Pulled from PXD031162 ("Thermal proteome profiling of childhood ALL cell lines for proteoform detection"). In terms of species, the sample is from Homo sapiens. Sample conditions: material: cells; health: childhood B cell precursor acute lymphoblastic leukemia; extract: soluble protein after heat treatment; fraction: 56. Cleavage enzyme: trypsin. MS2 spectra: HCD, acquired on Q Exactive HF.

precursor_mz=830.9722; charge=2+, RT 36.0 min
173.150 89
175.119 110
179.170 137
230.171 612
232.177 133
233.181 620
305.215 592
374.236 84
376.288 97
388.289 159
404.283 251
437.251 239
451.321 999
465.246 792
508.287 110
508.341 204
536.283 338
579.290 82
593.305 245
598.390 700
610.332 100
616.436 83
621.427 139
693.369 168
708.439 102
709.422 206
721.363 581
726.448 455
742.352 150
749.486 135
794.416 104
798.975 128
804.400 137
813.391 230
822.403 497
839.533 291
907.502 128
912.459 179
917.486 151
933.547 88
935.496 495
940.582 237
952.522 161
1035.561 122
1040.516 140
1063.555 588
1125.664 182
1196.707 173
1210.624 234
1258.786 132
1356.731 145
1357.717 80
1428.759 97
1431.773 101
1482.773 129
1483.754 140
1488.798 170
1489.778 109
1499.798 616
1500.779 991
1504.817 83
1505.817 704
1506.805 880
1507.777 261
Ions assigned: y1 451.32; y2 598.39; y3 726.45; y4 839.53; y5 940.58; y7 1125.66; y8 1196.71; b1 465.25; b2 536.28; b3 593.31; b4 721.36; b6 935.50; b7 1063.56; b8 1210.62; y3-H2O 708.44; y3-NH3 709.42; b5-H2O 804.40; b6-H2O 917.49; a1 437.25; a2 508.29; a4 693.37; a6 907.50; a7 1035.56; intact tag 305.22
Proposed sequence: (tmtpro)-C(cam)AGQTLQFK(tmtpro)
Certainty: firm
Chemical formula: C61[13C]14H123N15[15N]4O20S
Theoretical neutral mass: 1659.9264 Da
Error: +2.1 ppm
Share of listed intensity explained: 47%
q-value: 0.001
Species: Homo sapiens
Precursor neutral mass: 1659.930 Da
Specificity: one end was not made by the enzyme